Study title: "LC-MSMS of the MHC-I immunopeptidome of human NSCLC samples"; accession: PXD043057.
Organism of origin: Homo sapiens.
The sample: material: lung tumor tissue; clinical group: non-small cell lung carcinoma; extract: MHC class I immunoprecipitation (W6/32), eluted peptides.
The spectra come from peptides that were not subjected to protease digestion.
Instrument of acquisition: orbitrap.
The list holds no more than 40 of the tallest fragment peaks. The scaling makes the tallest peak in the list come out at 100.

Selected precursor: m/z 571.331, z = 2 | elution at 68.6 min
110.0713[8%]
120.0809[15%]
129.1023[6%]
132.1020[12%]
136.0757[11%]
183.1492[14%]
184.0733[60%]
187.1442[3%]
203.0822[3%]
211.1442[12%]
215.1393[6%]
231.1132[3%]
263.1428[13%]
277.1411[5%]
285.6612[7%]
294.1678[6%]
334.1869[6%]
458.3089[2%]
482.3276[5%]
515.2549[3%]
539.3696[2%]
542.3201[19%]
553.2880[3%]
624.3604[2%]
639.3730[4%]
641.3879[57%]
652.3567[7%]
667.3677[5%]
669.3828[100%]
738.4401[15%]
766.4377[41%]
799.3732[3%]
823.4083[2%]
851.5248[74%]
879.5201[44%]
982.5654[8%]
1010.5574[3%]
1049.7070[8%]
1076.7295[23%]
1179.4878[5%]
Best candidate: HRIYVPLML [very strong]
Modifications: none | Molecular formula: C54H88N14O11S | Calculated monoisotopic mass: 1140.6478 Da | Share of listed intensity explained: 70% | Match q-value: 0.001 | Source protein: Monoacylglycerol lipase ABHD2 (ABHD2, P08910) | Order not fixed by the main ion series: H1-R2, I3-Y4
Peak assignments: 669.3828 b(5) | 851.5248 a(7) | 641.3879 a(5) | 879.5201 b(7) | 766.4377 b(6) | 738.4401 a(6) | 183.1492 PL-CO internal | 263.1428 y(2) | 211.1442 PL internal | 132.1020 y(1) | 136.0757 imm Y | 982.5654 a(8) | 110.0713 imm H | 652.3567 b(5)-NH3 | 285.6612 b(4)++ | 294.1678 b(2) | 277.1411 b(2)-NH3 | 553.2880 b(4)-NH3 | 1010.5574 b(8)